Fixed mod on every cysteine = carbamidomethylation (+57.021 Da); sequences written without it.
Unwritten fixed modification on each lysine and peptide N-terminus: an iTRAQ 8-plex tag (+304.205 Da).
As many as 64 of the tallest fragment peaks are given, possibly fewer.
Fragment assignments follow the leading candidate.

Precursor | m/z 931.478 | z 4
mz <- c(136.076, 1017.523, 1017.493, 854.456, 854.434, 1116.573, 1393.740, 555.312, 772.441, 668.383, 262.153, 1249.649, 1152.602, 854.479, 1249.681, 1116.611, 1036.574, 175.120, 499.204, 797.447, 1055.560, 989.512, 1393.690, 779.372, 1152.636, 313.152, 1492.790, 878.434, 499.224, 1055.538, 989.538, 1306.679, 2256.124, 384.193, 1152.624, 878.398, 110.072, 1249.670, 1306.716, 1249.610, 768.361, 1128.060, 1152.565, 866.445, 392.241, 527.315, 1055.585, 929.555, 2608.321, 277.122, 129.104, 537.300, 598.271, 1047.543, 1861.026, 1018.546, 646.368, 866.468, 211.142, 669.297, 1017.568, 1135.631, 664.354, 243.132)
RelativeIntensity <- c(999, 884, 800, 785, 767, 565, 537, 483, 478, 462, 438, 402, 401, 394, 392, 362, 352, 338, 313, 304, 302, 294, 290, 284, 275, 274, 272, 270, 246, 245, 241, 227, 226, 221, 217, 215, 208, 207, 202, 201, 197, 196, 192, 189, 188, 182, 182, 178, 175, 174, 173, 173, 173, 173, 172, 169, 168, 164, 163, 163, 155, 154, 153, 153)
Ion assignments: 175.120 = y1 | 772.441 = y6 | 1055.560 = y9 | 1152.624 = y10 | 1249.670 = y11 | 1306.679 = y12 | 1393.740 = y13 | 1492.790 = y14 | 392.241 = b1 | 555.312 = b2 | 668.383 = b3 | 797.447 = b4 | 854.456 = b5 | 1017.523 = b6 | 1116.573 = b7 | 537.300 = b2-H2O | 527.315 = a2 | 313.152 = int(PSQ) | 110.072 = imm. H | 136.076 = imm. Y
Rank 1: SYIEGYVPSQADVAVFEAVSGPPPADLYHALR (fairly high)
Modifications: only the fixed ones
Molecular formula: C164[13C]7H256N41[15N]O51
Calculated mass: 3721.8935 Da
Matched intensity: 41%
Protein: Elongation factor 1-beta (EEF1B2, A0ABI7ZC41)
Location: 23-54
Measured neutral mass: 3721.883 Da

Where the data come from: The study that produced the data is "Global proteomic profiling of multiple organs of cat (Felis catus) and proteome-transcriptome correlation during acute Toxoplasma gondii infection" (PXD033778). Organism(s): Felis catus. Sample conditions: time: 7 days post-infection. Proteolysis was carried out with trypsin. Measured on TripleTOF 5600.